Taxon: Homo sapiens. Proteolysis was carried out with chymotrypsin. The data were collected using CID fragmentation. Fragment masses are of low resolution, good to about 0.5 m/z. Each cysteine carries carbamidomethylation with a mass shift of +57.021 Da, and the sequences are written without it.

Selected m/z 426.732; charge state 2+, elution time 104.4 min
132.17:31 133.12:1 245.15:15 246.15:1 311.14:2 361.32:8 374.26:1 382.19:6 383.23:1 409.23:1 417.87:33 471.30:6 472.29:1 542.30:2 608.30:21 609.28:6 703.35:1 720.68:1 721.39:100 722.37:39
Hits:
- FYAPELL - 0.90
PTMs: none; Calculated monoisotopic mass: 851.4429 Da; Intensity explained: 96%; Cleavages seen: 5 of 6; Observed mass: 851.449 Da
Fragment matches:
y1 132.17
y2 245.15
b2 311.14
y3 374.26
b3 382.19
b3+i 383.23
parent-H2O^2 417.87
y4 471.30
y4+i 472.29
y5 542.30
b5 608.30
b5+i 609.28
b6-H2O 703.35
b6 721.39
b6+i 722.37